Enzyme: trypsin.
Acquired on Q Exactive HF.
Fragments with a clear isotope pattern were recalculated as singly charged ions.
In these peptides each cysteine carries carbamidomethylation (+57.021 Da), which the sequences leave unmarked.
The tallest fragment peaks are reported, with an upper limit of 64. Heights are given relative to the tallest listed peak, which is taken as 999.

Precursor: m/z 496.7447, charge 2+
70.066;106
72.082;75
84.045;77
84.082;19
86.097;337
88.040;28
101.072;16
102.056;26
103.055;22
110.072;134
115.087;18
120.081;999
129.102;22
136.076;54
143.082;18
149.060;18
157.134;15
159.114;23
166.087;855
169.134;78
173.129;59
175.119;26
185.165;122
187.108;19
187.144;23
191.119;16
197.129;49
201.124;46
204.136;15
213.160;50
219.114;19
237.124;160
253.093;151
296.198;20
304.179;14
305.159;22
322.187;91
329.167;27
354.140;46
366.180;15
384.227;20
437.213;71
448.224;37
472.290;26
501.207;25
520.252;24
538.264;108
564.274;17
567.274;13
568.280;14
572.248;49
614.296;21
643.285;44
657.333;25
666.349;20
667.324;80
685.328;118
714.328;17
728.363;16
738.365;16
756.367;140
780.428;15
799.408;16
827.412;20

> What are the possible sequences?
ALHDTFAAF (high, 99%)

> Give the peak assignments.
86.10: immonium L/I
88.04: immonium D
110.07: immonium H
115.09: int. AA-CO
120.08: immonium F
143.08: int. AA
157.13: a2+
166.09: y1+
219.11: b4++
237.12: y2+
253.09: int. HD
304.18: b3-H2O+
322.19: b3+
354.14: int. HDT
366.18: int. LHD
437.21: b4+
501.21: int. HDTF
520.25: b5-H2O+
538.26: b5+
657.33: a6+
667.32: b6-H2O+
685.33: b6+
738.37: b7-H2O+
756.37: b7+
799.41: a8+
827.41: b8+

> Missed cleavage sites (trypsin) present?
No.

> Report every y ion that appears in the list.
y1 and y2.

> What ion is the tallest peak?
That's immonium F at m/z 120.081, in other words the immonium ion of phenylalanine.

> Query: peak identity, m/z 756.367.
That's b7+ at m/z 756.367, in other words the first 7 residues (ALHDTFA), charge 1+.